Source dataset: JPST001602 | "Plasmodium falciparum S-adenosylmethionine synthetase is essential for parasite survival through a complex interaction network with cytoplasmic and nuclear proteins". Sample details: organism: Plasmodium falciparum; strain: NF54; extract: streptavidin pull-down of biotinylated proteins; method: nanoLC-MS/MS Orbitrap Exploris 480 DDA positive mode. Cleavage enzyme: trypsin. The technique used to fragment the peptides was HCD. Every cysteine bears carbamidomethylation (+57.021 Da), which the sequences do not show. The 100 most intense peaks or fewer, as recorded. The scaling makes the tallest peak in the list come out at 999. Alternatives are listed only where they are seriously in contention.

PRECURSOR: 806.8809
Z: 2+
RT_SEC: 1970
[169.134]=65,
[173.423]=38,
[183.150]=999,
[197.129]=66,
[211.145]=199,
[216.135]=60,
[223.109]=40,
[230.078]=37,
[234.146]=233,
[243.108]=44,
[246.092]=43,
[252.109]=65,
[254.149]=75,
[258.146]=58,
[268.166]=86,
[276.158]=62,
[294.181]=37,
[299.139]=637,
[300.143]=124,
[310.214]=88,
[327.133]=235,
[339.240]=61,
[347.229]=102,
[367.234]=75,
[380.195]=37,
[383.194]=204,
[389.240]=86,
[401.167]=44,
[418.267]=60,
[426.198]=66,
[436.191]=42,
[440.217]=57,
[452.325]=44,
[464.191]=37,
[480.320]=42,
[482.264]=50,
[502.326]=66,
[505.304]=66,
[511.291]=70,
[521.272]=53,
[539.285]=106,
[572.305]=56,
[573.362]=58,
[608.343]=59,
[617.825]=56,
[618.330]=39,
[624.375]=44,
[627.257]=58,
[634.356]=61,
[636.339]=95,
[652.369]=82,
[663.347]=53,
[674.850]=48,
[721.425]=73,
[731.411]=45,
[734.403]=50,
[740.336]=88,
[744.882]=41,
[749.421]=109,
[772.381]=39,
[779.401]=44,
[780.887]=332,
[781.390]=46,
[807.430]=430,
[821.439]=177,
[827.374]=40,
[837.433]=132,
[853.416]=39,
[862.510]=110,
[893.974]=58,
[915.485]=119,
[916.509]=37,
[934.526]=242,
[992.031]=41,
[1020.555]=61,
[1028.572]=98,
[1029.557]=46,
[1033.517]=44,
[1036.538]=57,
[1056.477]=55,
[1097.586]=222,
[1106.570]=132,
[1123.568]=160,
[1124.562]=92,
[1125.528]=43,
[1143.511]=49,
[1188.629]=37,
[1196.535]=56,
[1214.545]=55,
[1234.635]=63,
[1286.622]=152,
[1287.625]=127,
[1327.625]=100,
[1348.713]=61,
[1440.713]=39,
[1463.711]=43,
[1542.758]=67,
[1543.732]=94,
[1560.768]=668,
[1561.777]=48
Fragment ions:
299.14 → a(2)
327.13 → b(2)
1123.57 → y(10)
1286.62 → y(11)
1287.63 → y(11)+i
300.14 → a(2)+i
1124.56 → y(10)+i
389.24 → y(3)
502.33 → y(4)
276.16 → y(2)
573.36 → y(5)
258.15 → y(2)-H2O
1036.54 → y(9)
ID: YYYSDNSFALLEK (almost certain, 99%)
Modifications: none
Calculated mass: 1611.7457 Da
Mass error: +1.0 ppm
Intensity explained: 19%
Backbone bonds with an ion: 7 of 12
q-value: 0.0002
Observed mass: 1611.747 Da
Residues the ladder does not order: D5-F8, E12-K13